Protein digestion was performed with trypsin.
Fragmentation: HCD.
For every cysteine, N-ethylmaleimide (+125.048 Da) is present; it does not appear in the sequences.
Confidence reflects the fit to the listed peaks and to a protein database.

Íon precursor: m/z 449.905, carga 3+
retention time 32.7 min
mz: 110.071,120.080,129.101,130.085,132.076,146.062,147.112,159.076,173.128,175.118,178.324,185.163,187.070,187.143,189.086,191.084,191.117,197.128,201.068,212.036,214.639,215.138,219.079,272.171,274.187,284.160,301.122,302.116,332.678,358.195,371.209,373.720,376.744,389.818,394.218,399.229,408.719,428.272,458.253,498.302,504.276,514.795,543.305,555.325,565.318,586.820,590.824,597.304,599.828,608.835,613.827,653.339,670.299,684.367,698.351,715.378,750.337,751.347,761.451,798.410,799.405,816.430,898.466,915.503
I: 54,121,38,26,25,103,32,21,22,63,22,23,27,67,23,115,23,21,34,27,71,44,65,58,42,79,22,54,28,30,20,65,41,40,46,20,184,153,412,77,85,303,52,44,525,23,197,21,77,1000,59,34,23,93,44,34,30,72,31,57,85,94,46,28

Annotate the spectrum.
175.118 -> y1+ +R, 272.171 -> y2+ +P, 428.272 -> y3+ +R, 214.639 -> y3++, 715.378 -> y6+ +TAD, 358.195 -> y6++, 816.430 -> y7+ +T, 408.719 -> y7++, 915.503 -> y8+ +V, 458.253 -> y8++, 514.795 -> y9++ +L, 565.318 -> y10++ +T, 608.835 -> y11++ +S, 219.079 -> b2+ +MS, 597.304 -> y5-NH3+, 698.351 -> y6-NH3+, 799.405 -> y7-NH3+, 898.466 -> y8-NH3+, 599.828 -> y11-H2O++, 201.068 -> b2-H2O+, 302.116 -> b3-H2O+, 191.084 -> a2+, 159.076 -> internal AD-CO, 187.070 -> internal AD, 187.143 -> internal TL-CO, 189.086 -> internal ST, 197.128 -> internal TL-H2O, 215.138 -> internal TL

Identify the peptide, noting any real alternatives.
MSTLVTTADRPR
Probability: 0.99
Runners-up: nothing close

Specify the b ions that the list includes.
b2.

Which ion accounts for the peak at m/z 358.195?
The peak at m/z 358.195 belongs to y6++, i.e. the last 6 residues (TADRPR), charge 2+.